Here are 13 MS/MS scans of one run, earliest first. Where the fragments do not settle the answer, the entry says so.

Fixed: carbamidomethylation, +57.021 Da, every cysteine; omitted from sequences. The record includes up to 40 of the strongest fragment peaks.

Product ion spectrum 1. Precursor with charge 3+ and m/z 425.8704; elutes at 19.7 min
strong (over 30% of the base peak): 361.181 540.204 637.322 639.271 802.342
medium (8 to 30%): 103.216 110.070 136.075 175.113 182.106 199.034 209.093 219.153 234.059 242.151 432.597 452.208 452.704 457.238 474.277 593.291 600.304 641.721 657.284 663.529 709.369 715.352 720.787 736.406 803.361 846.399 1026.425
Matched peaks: 540.204 [b5]; 361.181 [y3]; 639.271 [b6]; 802.342 [b7]; 637.322 [y5]; 136.075 [imm Y]; 457.238 [y4-17]; 110.070 [imm H]; 736.406 [y6]
Suggested sequence: HASDEVYLGER, probability 0.90
Intensity explained: 64%
Bonds covered: 4 of 10
Order not fixed by the main ion series: H1-E5, G9-R11

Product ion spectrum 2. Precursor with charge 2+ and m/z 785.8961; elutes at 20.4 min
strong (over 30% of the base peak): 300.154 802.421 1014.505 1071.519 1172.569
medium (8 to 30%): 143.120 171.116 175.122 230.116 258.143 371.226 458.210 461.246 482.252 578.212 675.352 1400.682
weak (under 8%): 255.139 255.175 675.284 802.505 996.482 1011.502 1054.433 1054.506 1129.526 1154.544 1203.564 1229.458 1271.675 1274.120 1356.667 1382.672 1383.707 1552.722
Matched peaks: 1071.519 [y11]; 1014.505 [y10]; 1172.569 [y12]; 802.421 [y8]; 300.154 [b3]; 171.116 [b2]; 143.120 [a2]; 461.246 [y4]; 1400.682 [y14]; 175.122 [y1]; 482.252 [b5-18]; 996.482 [y10-18]; 1154.544 [y12-18]; 1382.672 [y14-18]; 1054.506 [y11-17]
Suggested sequence: AVEVTGPDGANVQGTR, probability 0.99
Intensity explained: 79%
Bonds covered: 8 of 15
Order not fixed by the main ion series: A1-V2, P7-D8, G9-V12, Q13-T15

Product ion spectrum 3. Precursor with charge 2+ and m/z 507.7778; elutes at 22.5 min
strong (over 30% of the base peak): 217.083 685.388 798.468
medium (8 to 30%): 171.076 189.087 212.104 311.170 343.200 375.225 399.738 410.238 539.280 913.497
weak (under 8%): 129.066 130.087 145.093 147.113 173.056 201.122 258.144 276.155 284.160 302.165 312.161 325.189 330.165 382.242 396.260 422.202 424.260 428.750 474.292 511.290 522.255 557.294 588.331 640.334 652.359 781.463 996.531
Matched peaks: 685.388 [y6]; 798.468 [y7]; 217.083 [b2]; 311.170 [internal PNV]; 189.087 [a2]; 399.738 [y7^2+]; 343.200 [y6^2+]; 375.225 [y3]; 913.497 [y8]; 539.280 [internal PNVVE]; 410.238 [internal PNVV]; 212.104 [internal PN]; 588.331 [y5]; 330.165 [b3]; 147.113 [y1]; 474.292 [y4]; 312.161 [b3-18]; 276.155 [y2]; 258.144 [y2-18]; 130.087 [y1-17]; 302.165 [a3]; 325.189 [internal LPN]; 640.334 [b6]
Suggested sequence: TDLPNVVEK, probability 0.99
Intensity explained: 85%
Bonds covered: 8 of 8
Order not fixed by the main ion series: none

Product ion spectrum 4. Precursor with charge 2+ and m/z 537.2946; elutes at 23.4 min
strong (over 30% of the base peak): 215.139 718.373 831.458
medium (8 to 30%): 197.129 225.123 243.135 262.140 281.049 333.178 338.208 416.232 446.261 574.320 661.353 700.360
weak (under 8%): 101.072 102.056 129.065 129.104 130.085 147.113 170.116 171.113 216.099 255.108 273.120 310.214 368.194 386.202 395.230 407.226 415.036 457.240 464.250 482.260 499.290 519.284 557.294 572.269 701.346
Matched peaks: 718.373 [y7]; 831.458 [y8]; 215.139 [a2]; 661.353 [y6]; 243.135 [b2]; 333.178 [y3]; 338.208 [b3-18]; 446.261 [y4]; 416.232 [y8^2+]; 262.140 [y2]; 574.320 [y5]; 700.360 [y7-18]; 225.123 [b2-18]; 407.226 [y8-18^2+]; 273.120 [internal GSQ]; 386.202 [internal LGSQ]; 147.113 [y1]; 395.230 [b4-18]; 557.294 [y5-17]; 101.072 [imm Q]; 216.099 [internal SQ]; 102.056 [a1]; 701.346 [y7-17]; 171.113 [internal LG]; 130.085 [y1-17]; 482.260 [b5-18]; 255.108 [internal GSQ-18]
Suggested sequence: ELLGSQIADK, probability 0.99
Intensity explained: 88%
Bonds covered: 8 of 9
Order not fixed by the main ion series: E1-L2

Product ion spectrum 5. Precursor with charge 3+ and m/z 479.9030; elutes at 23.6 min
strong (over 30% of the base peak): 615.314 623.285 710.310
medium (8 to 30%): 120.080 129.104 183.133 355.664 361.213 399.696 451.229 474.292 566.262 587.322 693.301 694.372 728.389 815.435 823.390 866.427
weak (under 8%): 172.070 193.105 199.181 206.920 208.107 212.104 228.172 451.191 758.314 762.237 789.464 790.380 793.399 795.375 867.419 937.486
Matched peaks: 710.310 [y6]; 615.314 [b5]; 623.285 [y5]; 566.262 [y4]; 728.389 [b6]; 451.229 [y3]; 815.435 [b7]; 120.080 [imm F]; 355.664 [y6^2+]; 399.696 [b7-17^2+]; 587.322 [a5]; 693.301 [y6-17]; 823.390 [y7]
Suggested sequence: RLESEISGDFER, probability 0.45; or RLESELSGDFER, probability 0.45

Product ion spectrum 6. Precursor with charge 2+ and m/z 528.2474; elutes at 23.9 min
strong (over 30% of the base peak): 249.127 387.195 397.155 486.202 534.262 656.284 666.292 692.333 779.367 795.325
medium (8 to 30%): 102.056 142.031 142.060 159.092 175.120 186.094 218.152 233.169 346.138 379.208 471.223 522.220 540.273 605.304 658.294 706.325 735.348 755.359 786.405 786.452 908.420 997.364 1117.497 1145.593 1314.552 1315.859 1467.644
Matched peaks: 387.195 [y3]; 534.262 [y4]; 692.333 [y6]; 779.367 [y7]; 249.127 [a2]; 175.120 [y1]; 605.304 [y5]; 102.056 [a1]; 346.138 [b3-18]; 522.220 [b5]; 908.420 [y8-18]
Suggested sequence: EFSSAFPDR, probability 0.90
Intensity explained: 46%
Bonds covered: 6 of 8
Order not fixed by the main ion series: E1-F2, P7-D8

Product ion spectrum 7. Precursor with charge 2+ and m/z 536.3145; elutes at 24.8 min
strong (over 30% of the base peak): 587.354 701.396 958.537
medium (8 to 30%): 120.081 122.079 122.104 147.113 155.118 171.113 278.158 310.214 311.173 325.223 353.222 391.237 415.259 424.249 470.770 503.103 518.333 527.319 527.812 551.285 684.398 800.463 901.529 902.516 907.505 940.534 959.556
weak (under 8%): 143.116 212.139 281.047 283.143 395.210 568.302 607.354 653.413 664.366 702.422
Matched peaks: 958.537 [y9]; 701.396 [y6]; 587.354 [y5]; 171.113 [b2]; 278.158 [y2]; 527.319 [precursor-18^2+]; 311.173 [internal VNP]; 391.237 [y3]; 800.463 [y7]; 147.113 [y1]; 940.534 [y9-18]; 901.529 [y8]; 310.214 [internal PVI]; 353.222 [b4-18]; 470.770 [y9-18^2+]; 527.812 [precursor-17^2+]; 907.505 [b9-18]; 143.116 [a2]; 664.366 [b7-17]
Suggested sequence: IGTVNPVIMK, probability 0.99
Intensity explained: 67%
Bonds covered: 8 of 9
Order not fixed by the main ion series: P6-V7

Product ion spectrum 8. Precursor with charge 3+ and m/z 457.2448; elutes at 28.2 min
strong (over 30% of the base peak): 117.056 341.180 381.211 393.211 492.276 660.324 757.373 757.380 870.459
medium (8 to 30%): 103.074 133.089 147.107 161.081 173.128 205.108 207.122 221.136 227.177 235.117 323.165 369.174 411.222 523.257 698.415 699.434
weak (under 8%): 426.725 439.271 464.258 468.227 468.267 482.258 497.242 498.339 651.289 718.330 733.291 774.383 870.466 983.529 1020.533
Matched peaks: 660.324 [y5]; 757.373 [y6]; 870.459 [y7]; 492.276 [y8^2+]; 369.174 [b4-18]; 523.257 [y4]; 426.725 [y7-18^2+]; 482.258 [b5-18]; 983.529 [y8]
Suggested sequence: EGSLLLPHFNSR, probability 0.90
Intensity explained: 30%
Bonds covered: 5 of 11
Order not fixed by the main ion series: E1-L4, F9-R12

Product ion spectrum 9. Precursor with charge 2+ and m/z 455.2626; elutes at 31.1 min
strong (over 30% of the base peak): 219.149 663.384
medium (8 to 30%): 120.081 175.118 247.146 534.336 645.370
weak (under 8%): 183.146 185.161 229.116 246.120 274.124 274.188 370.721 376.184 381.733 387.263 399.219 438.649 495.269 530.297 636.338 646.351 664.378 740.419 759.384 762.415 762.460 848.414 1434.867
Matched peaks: 663.384 [y5]; 219.149 [a2]; 534.336 [y4]; 120.081 [imm F]; 247.146 [b2]; 645.370 [y5-18]; 175.118 [y1]; 274.188 [y2]; 376.184 [b3]; 381.733 [y6^2+]; 636.338 [b5]; 646.351 [y5-17]; 762.460 [y6]
Suggested sequence: FVEFLVR, probability 0.98
Intensity explained: 82%
Bonds covered: 5 of 6
Order not fixed by the main ion series: F4-L5

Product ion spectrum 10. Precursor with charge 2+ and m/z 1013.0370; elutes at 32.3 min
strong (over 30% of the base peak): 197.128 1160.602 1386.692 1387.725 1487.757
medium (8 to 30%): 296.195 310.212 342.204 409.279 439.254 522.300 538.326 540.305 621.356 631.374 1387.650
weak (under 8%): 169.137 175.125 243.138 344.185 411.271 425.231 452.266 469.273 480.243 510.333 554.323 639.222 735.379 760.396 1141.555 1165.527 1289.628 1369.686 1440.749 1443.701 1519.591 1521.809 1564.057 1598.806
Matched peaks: 1386.692 [y13]; 1160.602 [y11]; 197.128 [b2]; 1487.757 [y14]; 540.305 [internal PVLET]; 439.254 [internal PVLE]; 310.212 [internal PVL]; 409.279 [b4]; 538.326 [b5]; 296.195 [b3]; 342.204 [internal VLE]; 621.356 [b6-18]; 169.137 [a2]; 480.243 [internal PEGPV]; 735.379 [y14-18^2+]; 760.396 [y7]; 1289.628 [y12]; 1369.686 [y13-17]; 1598.806 [y15-18]
Suggested sequence: VPVLETPEGPVFESNAIAR, probability 0.90
Intensity explained: 69%
Bonds covered: 8 of 18
Order not fixed by the main ion series: V1-P2, G9-F12, E13-R19

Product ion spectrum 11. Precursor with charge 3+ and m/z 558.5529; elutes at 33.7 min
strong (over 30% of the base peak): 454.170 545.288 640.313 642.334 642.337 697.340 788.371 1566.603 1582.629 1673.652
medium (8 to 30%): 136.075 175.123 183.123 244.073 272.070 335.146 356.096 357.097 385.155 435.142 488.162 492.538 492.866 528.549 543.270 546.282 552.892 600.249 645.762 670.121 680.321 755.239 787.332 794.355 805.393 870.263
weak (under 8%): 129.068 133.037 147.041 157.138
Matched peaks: no assignments
Suggested sequence: unknown

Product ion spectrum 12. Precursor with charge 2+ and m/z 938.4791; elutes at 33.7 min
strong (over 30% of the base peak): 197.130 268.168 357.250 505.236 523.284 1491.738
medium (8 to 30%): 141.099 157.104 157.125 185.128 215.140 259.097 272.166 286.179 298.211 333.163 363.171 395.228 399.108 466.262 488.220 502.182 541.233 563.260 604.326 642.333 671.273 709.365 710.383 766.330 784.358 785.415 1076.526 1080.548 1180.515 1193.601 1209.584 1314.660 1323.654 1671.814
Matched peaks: 268.168 [b3-18]; 1491.738 [y13]; 197.130 [b2-18]; 523.284 [y5]; 215.140 [b2]; 395.228 [y3]; 502.182 [internal NEEE]; 286.179 [b3]; 466.262 [y4]; 709.365 [y6]; 1080.548 [y9]; 1209.584 [y10]
Suggested sequence: ITAVPANEEEIWGATFK, probability 0.99
Intensity explained: 45%
Bonds covered: 9 of 16
Order not fixed by the main ion series: I1-T2, P5-N7, E9-I11, T15-K17

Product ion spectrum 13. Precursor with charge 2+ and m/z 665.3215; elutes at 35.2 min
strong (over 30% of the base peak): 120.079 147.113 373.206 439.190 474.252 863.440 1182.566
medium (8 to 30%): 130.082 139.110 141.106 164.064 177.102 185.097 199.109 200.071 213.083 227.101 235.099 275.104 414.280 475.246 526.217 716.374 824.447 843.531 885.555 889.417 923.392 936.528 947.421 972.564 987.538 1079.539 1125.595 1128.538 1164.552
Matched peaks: no assignments
Suggested sequence: unknown

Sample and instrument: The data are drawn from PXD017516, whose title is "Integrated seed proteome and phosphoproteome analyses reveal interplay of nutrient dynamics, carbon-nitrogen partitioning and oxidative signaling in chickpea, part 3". The sample analysed here came from Cicer arietinum. Phenol extraction with methanolic ammonium acetate precipitation, TFE-based in-solution trypsin digestion, TiO2 phosphopeptide enrichment; LC-MS/MS on TripleTOF 6600. Conditions of this sample: material: seed; extract: TiO2 phosphopeptide enrichment. Protease used: trypsin. Run on TripleTOF 6600.